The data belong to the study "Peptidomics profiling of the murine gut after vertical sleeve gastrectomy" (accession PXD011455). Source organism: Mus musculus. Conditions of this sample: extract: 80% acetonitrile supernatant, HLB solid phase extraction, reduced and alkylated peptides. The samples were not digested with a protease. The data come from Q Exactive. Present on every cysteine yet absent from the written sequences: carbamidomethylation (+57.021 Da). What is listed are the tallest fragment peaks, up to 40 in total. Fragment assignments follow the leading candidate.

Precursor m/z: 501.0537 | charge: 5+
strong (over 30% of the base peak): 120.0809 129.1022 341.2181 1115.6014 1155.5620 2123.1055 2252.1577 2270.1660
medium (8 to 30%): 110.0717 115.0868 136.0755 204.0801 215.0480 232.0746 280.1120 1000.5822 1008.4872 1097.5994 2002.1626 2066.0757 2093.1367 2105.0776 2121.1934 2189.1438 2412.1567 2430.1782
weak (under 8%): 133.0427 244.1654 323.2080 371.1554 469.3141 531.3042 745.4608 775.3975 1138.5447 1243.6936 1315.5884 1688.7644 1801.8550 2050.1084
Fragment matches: imm. H 110.07 | imm. F 120.08 | y1-H2O 129.10 | imm. C(cam) 133.04 | imm. Y 136.08 | a2 204.08 | b2 232.07 | y2 244.17 | y3-H2O 323.21 | y3 341.22 | internal PGTD 371.16 | y4 469.31 | y6 745.46 | y10-H2O 1097.60 | y10 1115.60 | y11 1243.69 | y18 2066.08 | y19-H2O 2105.08 | y19 2123.11 | y20-H2O 2252.16 | y20 2270.17 | y21 2430.18
Match: ACFGTQREGNHKPGTDYLKPPK, 0.90
Mods: only the fixed ones; Formula: C109H169N33O33S; Error: +1.6 ppm; Bond coverage: 10 of 21; Protein match: Arginase-1 (Arg1, Q61176); Position in protein: 302-323; Species: Mus musculus; Measured neutral mass: 2500.232 Da; Residues whose order the peaks leave open: T5-H11, P13-D16, Y17-L18, P21-K22